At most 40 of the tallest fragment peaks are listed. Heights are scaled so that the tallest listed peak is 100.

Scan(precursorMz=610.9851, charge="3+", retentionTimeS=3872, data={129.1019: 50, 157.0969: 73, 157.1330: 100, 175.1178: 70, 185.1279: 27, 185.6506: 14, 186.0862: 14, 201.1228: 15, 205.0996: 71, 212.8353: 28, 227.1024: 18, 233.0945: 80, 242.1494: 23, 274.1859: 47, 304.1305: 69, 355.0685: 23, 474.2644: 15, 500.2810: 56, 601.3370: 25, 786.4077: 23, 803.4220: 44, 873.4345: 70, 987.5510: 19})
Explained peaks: 175.12 y1 +R, 274.19 y2 +V, 500.28 y4 +PE, 786.41 y7 +GQT, 873.43 y8 +S, 185.13 b2 +AL, 242.15 b3 +G, 157.13 a2, 186.09 int(GQ), 205.10 int(MT-CO), 227.10 int(PE), 233.09 int(MT)
Top candidate: ALGMTNGTIVSGQTPEVR
Chance of being right: 90%
Modifications: none | Molecular formula: C76H131N23O27S | Error: +1.6 ppm | Bond coverage: 7 of 17 | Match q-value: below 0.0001 | Residues the ladder does not order: A1-L2, M4-V10, G12-T14, P15-E16

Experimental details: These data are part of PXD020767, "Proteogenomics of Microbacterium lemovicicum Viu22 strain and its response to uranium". Source organism: Microbacterium sp. LEw-1055. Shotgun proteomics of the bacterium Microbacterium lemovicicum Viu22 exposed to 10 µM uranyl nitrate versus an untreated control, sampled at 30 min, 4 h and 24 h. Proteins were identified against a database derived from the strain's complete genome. Conditions of this sample: strain: Viu22. Digested with trypsin. Instrument for these spectra: Q Exactive HF.